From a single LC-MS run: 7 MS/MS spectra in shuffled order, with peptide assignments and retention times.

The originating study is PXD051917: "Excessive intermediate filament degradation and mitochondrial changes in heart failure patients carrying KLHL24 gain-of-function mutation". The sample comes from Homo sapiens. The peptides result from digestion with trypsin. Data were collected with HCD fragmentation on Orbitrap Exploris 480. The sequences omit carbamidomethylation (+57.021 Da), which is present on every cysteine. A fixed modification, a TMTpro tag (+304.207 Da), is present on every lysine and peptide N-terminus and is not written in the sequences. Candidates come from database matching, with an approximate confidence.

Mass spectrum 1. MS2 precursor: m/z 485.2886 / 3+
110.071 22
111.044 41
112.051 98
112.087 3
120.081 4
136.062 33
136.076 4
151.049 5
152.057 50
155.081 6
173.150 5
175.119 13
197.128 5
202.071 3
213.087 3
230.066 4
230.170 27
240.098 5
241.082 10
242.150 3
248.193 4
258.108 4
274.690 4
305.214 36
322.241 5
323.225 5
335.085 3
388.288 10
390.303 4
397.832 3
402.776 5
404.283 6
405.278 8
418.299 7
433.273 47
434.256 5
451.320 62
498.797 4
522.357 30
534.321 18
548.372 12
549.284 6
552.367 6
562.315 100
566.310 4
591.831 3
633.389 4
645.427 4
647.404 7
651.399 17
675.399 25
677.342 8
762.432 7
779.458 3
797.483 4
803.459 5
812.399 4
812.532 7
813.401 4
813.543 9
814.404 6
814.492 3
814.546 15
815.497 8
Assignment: QELQEAK
Probability: 0.99
Identified fragments:
110.071 22 unknown
111.044 41 unknown
112.051 98 unknown
112.087 3 unknown
120.081 4 unknown
136.062 33 unknown
136.076 4 unknown
151.049 5 unknown
152.057 50 unknown
155.081 6 unknown
173.150 5 unknown
175.119 13 unknown
197.128 5 unknown
202.071 3 unknown
213.087 3 unknown
230.066 4 unknown
230.170 27 unknown
240.098 5 unknown
241.082 10 unknown
242.150 3 unknown
248.193 4 unknown
258.108 4 unknown
274.690 4 unknown
305.214 36 whole tag
322.241 5 unknown
323.225 5 unknown
335.085 3 unknown
388.288 10 unknown
390.303 4 unknown
397.832 3 unknown
402.776 5 unknown
404.283 6 unknown
405.278 8 a1
418.299 7 unknown
433.273 47 b1
434.256 5 unknown
451.320 62 y1
498.797 4 unknown
522.357 30 y2
534.321 18 a2
548.372 12 unknown
549.284 6 unknown
552.367 6 unknown
562.315 100 b2
566.310 4 unknown
591.831 3 unknown
633.389 4 y3-H2O
645.427 4 unknown
647.404 7 a3
651.399 17 y3
675.399 25 b3
677.342 8 unknown
762.432 7 y4-NH3
779.458 3 y4
797.483 4 unknown
803.459 5 b4
812.399 4 unknown
812.532 7 unknown
813.401 4 unknown
813.543 9 unknown
814.404 6 unknown
814.492 3 unknown
814.546 15 unknown
815.497 8 unknown
Recorded at 64.8 min

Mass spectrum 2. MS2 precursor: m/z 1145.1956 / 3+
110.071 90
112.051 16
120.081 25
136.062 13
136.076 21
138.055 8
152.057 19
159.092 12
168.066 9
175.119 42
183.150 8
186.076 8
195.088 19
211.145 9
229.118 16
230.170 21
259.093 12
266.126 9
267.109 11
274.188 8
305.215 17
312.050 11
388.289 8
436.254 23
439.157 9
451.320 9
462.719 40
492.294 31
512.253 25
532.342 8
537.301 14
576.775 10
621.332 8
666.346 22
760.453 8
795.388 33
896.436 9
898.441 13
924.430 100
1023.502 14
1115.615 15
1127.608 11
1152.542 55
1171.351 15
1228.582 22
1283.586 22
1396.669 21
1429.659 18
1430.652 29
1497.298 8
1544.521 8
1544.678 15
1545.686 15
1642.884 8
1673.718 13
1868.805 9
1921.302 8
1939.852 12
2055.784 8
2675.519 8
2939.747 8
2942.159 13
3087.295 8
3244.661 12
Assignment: MTEEEVEMLVAGHEDSNGCINYEAFVR
Probability: 0.99
Identified fragments:
110.071 90 immonium H
112.051 16 unknown
120.081 25 immonium F
136.062 13 unknown
136.076 21 immonium Y
138.055 8 unknown
152.057 19 unknown
159.092 12 unknown
168.066 9 unknown
175.119 42 y1
183.150 8 unknown
186.076 8 unknown
195.088 19 int. GH
211.145 9 unknown
229.118 16 int. EV
230.170 21 unknown
259.093 12 int. EE
266.126 9 int. AGH
267.109 11 int. HE
274.188 8 y2
305.215 17 whole tag
312.050 11 unknown
388.289 8 unknown
436.254 23 b1
439.157 9 int. GHED
451.320 9 unknown
462.719 40 unknown
492.294 31 y4
512.253 25 unknown
532.342 8 unknown
537.301 14 b2
576.775 10 unknown
621.332 8 y5
666.346 22 b3
760.453 8 unknown
795.388 33 b4
896.436 9 a5
898.441 13 y7
924.430 100 b5
1023.502 14 b6
1115.615 15 unknown
1127.608 11 unknown
1152.542 55 b7
1171.351 15 unknown
1228.582 22 y10
1283.586 22 b8
1396.669 21 b9
1429.659 18 y12
1430.652 29 y12 isotope
1497.298 8 unknown
1544.521 8 unknown
1544.678 15 y13
1545.686 15 y13 isotope
1642.884 8 unknown
1673.718 13 y14
1868.805 9 unknown
1921.302 8 unknown
1939.852 12 unknown
2055.784 8 unknown
2675.519 8 unknown
2939.747 8 unknown
2942.159 13 unknown
3087.295 8 unknown
3244.661 12 unknown
Recorded at 130.6 min

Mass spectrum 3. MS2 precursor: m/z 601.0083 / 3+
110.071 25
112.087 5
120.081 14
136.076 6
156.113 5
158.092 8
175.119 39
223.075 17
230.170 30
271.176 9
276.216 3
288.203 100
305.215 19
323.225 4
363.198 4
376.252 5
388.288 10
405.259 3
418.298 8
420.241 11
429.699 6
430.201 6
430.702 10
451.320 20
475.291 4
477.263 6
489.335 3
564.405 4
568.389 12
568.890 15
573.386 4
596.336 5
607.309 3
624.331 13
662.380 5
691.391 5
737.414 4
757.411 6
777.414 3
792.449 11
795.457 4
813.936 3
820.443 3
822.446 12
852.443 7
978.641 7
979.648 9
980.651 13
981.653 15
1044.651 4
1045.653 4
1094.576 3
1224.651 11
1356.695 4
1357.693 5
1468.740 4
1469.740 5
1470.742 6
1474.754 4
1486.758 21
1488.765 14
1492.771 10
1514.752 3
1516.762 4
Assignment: DGFIDKNDLR
Probability: 0.99
Identified fragments:
110.071 25 unknown
112.087 5 immonium R-NH3
120.081 14 immonium F
136.076 6 unknown
156.113 5 unknown
158.092 8 y1-NH3
175.119 39 y1
223.075 17 unknown
230.170 30 unknown
271.176 9 y2-NH3
276.216 3 unknown
288.203 100 y2
305.215 19 whole tag
323.225 4 unknown
363.198 4 unknown
376.252 5 unknown
388.288 10 unknown
405.259 3 unknown
418.298 8 unknown
420.241 11 b1
429.699 6 unknown
430.201 6 unknown
430.702 10 unknown
451.320 20 unknown
475.291 4 y5++
477.263 6 b2
489.335 3 unknown
564.405 4 unknown
568.389 12 unknown
568.890 15 unknown
573.386 4 unknown
596.336 5 a3
607.309 3 unknown
624.331 13 b3
662.380 5 int. DKN
691.391 5 y9++
737.414 4 b4
757.411 6 b8++
777.414 3 unknown
792.449 11 unknown
795.457 4 unknown
813.936 3 unknown
820.443 3 unknown
822.446 12 unknown
852.443 7 b5
978.641 7 unknown
979.648 9 unknown
980.651 13 unknown
981.653 15 unknown
1044.651 4 unknown
1045.653 4 unknown
1094.576 3 unknown
1224.651 11 unknown
1356.695 4 unknown
1357.693 5 unknown
1468.740 4 unknown
1469.740 5 unknown
1470.742 6 unknown
1474.754 4 unknown
1486.758 21 unknown
1488.765 14 unknown
1492.771 10 unknown
1514.752 3 unknown
1516.762 4 unknown
Recorded at 83.5 min

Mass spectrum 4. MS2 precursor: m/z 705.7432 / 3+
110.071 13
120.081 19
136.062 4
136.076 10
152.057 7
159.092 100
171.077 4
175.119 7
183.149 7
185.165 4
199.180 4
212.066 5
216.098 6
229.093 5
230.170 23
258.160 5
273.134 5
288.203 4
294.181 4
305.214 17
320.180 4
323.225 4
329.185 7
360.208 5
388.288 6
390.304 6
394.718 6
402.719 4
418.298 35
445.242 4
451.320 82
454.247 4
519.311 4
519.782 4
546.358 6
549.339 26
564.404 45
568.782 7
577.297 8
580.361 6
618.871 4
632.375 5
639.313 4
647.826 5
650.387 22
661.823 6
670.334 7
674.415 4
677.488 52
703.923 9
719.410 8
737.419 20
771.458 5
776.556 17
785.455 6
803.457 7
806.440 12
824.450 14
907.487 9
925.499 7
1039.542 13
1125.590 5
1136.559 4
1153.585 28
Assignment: LMTSSTNNWVLIK
Probability: 0.99
Identified fragments:
110.071 13 unknown
120.081 19 unknown
136.062 4 unknown
136.076 10 unknown
152.057 7 unknown
159.092 100 immonium W
171.077 4 unknown
175.119 7 unknown
183.149 7 unknown
185.165 4 unknown
199.180 4 unknown
212.066 5 unknown
216.098 6 int. TN
229.093 5 int. NN
230.170 23 unknown
258.160 5 unknown
273.134 5 unknown
288.203 4 unknown
294.181 4 unknown
305.214 17 whole tag
320.180 4 unknown
323.225 4 unknown
329.185 7 unknown
360.208 5 unknown
388.288 6 unknown
390.304 6 a1
394.718 6 unknown
402.719 4 unknown
418.298 35 b1
445.242 4 unknown
451.320 82 y1
454.247 4 unknown
519.311 4 unknown
519.782 4 unknown
546.358 6 unknown
549.339 26 b2
564.404 45 y2
568.782 7 unknown
577.297 8 unknown
580.361 6 unknown
618.871 4 unknown
632.375 5 b3-H2O
639.313 4 unknown
647.826 5 unknown
650.387 22 b3
661.823 6 unknown
670.334 7 unknown
674.415 4 unknown
677.488 52 y3
703.923 9 unknown
719.410 8 b4-H2O
737.419 20 b4
771.458 5 unknown
776.556 17 y4
785.455 6 unknown
803.457 7 unknown
806.440 12 b5-H2O
824.450 14 b5
907.487 9 b6-H2O
925.499 7 b6
1039.542 13 b7
1125.590 5 a8
1136.559 4 b8-NH3
1153.585 28 b8
Recorded at 118.6 min

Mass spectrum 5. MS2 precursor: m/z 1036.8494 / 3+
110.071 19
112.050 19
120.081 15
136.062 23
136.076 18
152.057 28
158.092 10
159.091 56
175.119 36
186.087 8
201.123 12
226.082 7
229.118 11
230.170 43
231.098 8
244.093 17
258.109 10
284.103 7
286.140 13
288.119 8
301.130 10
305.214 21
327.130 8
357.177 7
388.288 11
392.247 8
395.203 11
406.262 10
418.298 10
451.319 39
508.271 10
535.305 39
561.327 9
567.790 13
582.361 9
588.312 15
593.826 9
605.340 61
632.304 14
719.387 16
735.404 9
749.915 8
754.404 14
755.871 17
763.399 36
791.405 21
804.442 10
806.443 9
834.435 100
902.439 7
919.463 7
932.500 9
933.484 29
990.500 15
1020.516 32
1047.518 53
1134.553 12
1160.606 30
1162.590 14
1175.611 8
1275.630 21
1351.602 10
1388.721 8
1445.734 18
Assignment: TEPMAWNETADLGLDIGAQGEPLGYR
Probability: 0.99
Identified fragments:
110.071 19 unknown
112.050 19 unknown
120.081 15 unknown
136.062 23 unknown
136.076 18 immonium Y
152.057 28 unknown
158.092 10 y1-NH3
159.091 56 immonium W
175.119 36 y1
186.087 8 int. QG
201.123 12 int. DL-CO
226.082 7 int. NE-H2O
229.118 11 int. DL
230.170 43 unknown
231.098 8 int. ET
244.093 17 int. NE
258.109 10 unknown
284.103 7 unknown
286.140 13 int. DLG
288.119 8 int. TAD
301.130 10 int. WN
305.214 21 whole tag
327.130 8 unknown
357.177 7 int. ADLG
388.288 11 unknown
392.247 8 unknown
395.203 11 y3
406.262 10 b1
418.298 10 unknown
451.319 39 unknown
508.271 10 unknown
535.305 39 b2
561.327 9 unknown
567.790 13 unknown
582.361 9 unknown
588.312 15 y5-NH3
593.826 9 unknown
605.340 61 y5
632.304 14 unknown
719.387 16 unknown
735.404 9 a4
749.915 8 unknown
754.404 14 unknown
755.871 17 unknown
763.399 36 b4
791.405 21 y7
804.442 10 unknown
806.443 9 a5
834.435 100 b5
902.439 7 y8-NH3
919.463 7 y8
932.500 9 unknown
933.484 29 unknown
990.500 15 y9
1020.516 32 b6
1047.518 53 y10
1134.553 12 b7
1160.606 30 y11
1162.590 14 unknown
1175.611 8 unknown
1275.630 21 y12
1351.602 10 unknown
1388.721 8 y13
1445.734 18 y14
Recorded at 123.6 min

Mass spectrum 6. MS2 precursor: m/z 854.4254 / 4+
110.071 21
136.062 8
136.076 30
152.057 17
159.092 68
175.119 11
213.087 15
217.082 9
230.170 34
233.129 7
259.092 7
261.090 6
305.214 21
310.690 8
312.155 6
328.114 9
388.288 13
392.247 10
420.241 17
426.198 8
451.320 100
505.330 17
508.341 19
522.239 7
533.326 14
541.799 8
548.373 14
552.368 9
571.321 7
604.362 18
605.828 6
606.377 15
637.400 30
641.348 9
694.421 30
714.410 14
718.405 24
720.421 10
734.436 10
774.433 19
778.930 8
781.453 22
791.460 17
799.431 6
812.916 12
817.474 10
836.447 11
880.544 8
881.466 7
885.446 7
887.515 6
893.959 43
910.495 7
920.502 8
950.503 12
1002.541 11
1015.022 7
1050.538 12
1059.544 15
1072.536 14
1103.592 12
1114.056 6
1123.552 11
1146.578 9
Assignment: DIANYNKEDDIEDTMEESGWK
Probability: 0.99
Identified fragments:
110.071 21 unknown
136.062 8 unknown
136.076 30 immonium Y
152.057 17 unknown
159.092 68 immonium W
175.119 11 unknown
213.087 15 unknown
217.082 9 int. DT
230.170 34 unknown
233.129 7 unknown
259.092 7 int. EE
261.090 6 int. ME
305.214 21 whole tag
310.690 8 y2-NH3++
312.155 6 unknown
328.114 9 unknown
388.288 13 unknown
392.247 10 a1
420.241 17 b1
426.198 8 unknown
451.320 100 y1
505.330 17 a2
508.341 19 unknown
522.239 7 unknown
533.326 14 b2
541.799 8 unknown
548.373 14 unknown
552.368 9 unknown
571.321 7 unknown
604.362 18 b3
605.828 6 unknown
606.377 15 unknown
637.400 30 y2
641.348 9 unknown
694.421 30 y3
714.410 14 b7++
718.405 24 b4
720.421 10 unknown
734.436 10 unknown
774.433 19 unknown
778.930 8 b8++
781.453 22 y4
791.460 17 unknown
799.431 6 unknown
812.916 12 unknown
817.474 10 unknown
836.447 11 b9++
880.544 8 unknown
881.466 7 b5
885.446 7 b10-NH3++
887.515 6 unknown
893.959 43 b10++
910.495 7 y5
920.502 8 unknown
950.503 12 b11++
1002.541 11 unknown
1015.022 7 b12++
1050.538 12 unknown
1059.544 15 unknown
1072.536 14 b13++
1103.592 12 unknown
1114.056 6 b14-H2O++
1123.552 11 unknown
1146.578 9 unknown
Recorded at 104.1 min

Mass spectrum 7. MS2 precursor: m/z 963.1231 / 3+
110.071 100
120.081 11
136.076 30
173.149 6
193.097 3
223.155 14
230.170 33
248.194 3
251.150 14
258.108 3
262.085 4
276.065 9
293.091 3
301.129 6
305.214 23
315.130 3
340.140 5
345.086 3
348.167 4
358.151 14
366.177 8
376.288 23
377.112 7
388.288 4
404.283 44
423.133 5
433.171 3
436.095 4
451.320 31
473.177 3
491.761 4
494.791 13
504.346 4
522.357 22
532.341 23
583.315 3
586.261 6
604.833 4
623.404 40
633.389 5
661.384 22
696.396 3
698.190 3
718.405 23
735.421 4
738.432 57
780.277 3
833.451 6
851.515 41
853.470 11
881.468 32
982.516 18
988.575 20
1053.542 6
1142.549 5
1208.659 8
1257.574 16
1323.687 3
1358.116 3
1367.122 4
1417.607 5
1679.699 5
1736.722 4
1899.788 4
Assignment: VQEGYTCDCFDGYHLDTAK
Probability: 0.99
Identified fragments:
110.071 100 immonium H
120.081 11 immonium F
136.076 30 immonium Y
173.149 6 unknown
193.097 3 unknown
223.155 14 int. HL-CO
230.170 33 unknown
248.194 3 unknown
251.150 14 int. HL
258.108 3 int. QE
262.085 4 int. TC
276.065 9 int. CD
293.091 3 unknown
301.129 6 int. YH
305.214 23 whole tag
315.130 3 int. QEG
340.140 5 unknown
345.086 3 unknown
348.167 4 unknown
358.151 14 int. GYH
366.177 8 int. HLD
376.288 23 a1
377.112 7 int. TCD
388.288 4 unknown
404.283 44 b1
423.133 5 int. DCF
433.171 3 unknown
436.095 4 int. CDC
451.320 31 y1
473.177 3 int. DGYH
491.761 4 unknown
494.791 13 y6++
504.346 4 a2
522.357 22 y2
532.341 23 b2
583.315 3 unknown
586.261 6 unknown
604.833 4 y8++
623.404 40 y3
633.389 5 a3
661.384 22 b3
696.396 3 unknown
698.190 3 unknown
718.405 23 b4
735.421 4 unknown
738.432 57 y4
780.277 3 unknown
833.451 6 unknown
851.515 41 y5
853.470 11 a5
881.468 32 b5
982.516 18 b6
988.575 20 y6
1053.542 6 unknown
1142.549 5 b7
1208.659 8 y8
1257.574 16 b8
1323.687 3 y9
1358.116 3 unknown
1367.122 4 unknown
1417.607 5 b9
1679.699 5 b11
1736.722 4 b12
1899.788 4 b13
Recorded at 91.2 min